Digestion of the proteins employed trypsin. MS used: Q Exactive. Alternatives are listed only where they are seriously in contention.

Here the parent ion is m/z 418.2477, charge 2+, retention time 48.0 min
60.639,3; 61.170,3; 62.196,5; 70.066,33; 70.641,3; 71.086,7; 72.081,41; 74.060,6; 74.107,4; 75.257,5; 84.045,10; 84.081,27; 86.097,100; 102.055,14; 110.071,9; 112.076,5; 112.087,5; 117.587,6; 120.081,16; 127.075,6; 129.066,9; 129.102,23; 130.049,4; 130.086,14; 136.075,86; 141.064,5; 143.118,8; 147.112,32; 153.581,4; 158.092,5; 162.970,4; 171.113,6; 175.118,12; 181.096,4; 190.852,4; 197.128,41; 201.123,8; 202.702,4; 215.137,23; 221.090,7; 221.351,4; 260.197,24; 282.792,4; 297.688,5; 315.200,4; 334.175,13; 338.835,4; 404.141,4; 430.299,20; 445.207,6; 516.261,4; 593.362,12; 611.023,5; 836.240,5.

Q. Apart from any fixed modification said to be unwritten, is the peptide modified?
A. Modifications to report: none.

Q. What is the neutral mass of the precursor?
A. 834.481 Da, obtained as 2 × (m/z − 1.00728).

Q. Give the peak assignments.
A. y1 +K = 147.112, y2 +L = 260.197, y4 +GL = 430.299, y5 +Y = 593.362, y1-H2O = 129.102, y1-NH3 = 130.086, b4-H2O = 445.207, a1 = 102.055, a2 = 215.137, int(GL-CO) = 143.118, int(GL) = 171.113, int(YG) = 221.090, int(IYG) = 334.175, immonium E-H2O = 84.045, immonium K-NH3 = 84.081, immonium L/I = 86.097, immonium Y = 136.075

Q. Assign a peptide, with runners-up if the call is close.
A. EIYGLLK (95%)

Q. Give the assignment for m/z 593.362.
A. At m/z 593.362 the ion is y5, which denotes the last 5 residues (YGLLK), charge 1+.

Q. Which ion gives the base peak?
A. m/z 86.097, ion immonium L/I, the immonium ion of leucine or isoleucine.

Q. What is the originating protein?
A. Type I restriction enzyme endonuclease subunit (NITMOv2_1464, A0A0K2GA96), residues 92 to 98.

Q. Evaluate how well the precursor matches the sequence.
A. From the calculated m/z, 418.2498, an error of -5.1 ppm follows.